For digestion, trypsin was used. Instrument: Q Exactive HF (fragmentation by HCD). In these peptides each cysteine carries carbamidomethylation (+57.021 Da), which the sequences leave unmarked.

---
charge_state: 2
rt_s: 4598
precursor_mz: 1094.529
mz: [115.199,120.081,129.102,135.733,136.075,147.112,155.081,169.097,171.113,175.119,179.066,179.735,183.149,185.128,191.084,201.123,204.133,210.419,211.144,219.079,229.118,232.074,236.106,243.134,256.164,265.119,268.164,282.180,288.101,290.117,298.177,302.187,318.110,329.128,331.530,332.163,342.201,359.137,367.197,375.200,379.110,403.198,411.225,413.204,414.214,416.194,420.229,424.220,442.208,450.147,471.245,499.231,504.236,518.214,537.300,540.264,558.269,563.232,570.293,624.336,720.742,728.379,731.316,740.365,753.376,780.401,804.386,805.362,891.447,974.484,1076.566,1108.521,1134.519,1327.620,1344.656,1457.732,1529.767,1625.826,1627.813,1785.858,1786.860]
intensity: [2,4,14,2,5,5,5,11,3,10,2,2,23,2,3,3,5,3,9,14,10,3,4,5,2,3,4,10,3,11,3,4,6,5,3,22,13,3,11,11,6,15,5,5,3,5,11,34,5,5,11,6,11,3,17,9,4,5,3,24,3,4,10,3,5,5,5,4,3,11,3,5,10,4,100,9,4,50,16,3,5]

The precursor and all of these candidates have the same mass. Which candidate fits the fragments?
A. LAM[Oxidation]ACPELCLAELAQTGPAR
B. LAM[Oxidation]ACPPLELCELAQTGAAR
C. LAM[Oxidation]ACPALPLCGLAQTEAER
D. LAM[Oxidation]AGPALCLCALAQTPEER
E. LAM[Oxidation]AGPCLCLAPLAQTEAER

Answer: C
b and y ions matched in the spectrum: 7 for A, 7 for B, 15 for C, 5 for D and 8 for E.

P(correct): 99%
Peak annotations: 175.119: y(1), 375.200: y(3), 504.236: y(4), 804.386: y(7), 974.484: y(9), 1134.519: y(10), 1344.656: y(12), 1457.732: y(13), 1625.826: y(15), 1785.858: y(16), 185.128: b(2), 332.163: b(3), 403.198: b(4), 563.232: b(5), 731.316: b(7), 1327.620: y(12)-NH3, 268.164: b(3)-CH4SO, 499.231: b(5)-CH4SO, 780.401: b(8)-CH4SO, 282.180: int. PAL, 290.117: int. AM[Oxidation]A, 329.128: int. ACP, 379.110: int. M[Oxidation]AC, 442.208: int. CPAL, 450.147: int. AM[Oxidation]AC, 1786.860: y(16) 13C